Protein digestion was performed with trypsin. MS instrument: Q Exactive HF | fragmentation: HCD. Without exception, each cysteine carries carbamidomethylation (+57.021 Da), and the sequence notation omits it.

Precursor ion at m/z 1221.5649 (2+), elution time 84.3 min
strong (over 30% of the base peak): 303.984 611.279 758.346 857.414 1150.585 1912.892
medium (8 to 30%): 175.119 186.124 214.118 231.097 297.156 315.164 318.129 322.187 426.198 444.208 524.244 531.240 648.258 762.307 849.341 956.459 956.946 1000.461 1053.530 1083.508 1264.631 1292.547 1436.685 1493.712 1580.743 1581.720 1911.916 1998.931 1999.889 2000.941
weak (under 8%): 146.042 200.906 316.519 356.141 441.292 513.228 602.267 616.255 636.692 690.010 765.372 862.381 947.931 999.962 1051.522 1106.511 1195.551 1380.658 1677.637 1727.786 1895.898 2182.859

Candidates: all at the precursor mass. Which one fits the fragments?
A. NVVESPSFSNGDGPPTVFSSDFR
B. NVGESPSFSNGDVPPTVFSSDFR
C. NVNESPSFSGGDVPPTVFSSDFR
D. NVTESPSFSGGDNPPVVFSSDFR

D, namely NVTESPSFSGGDNPPVVFSSDFR. The b and y ion matches total 7 for A, 7 for B, 7 for C and 23 for D.

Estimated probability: 0.99
What each peak is: 175.119 [y1], 322.187 [y2], 524.244 [y4], 611.279 [y5], 758.346 [y6], 857.414 [y7], 1053.530 [y9], 1150.585 [y10], 1264.631 [y11], 1436.685 [y13], 1493.712 [y14], 1580.743 [y15], 1727.786 [y16], 1911.916 [y18], 956.459 [y18^2+], 1998.931 [y19], 999.962 [y19^2+], 214.118 [b2], 315.164 [b3], 444.208 [b4], 531.240 [b5], 862.381 [b8], 1292.547 [b13], 947.931 [y18-NH3^2+], 1106.511 [y21-NH3^2+], 297.156 [b3-H2O], 426.198 [b4-H2O], 513.228 [b5-H2O], 186.124 [a2], 231.097 [internal TE], 318.129 [internal TES], 1000.461 [y19^2+ isotope]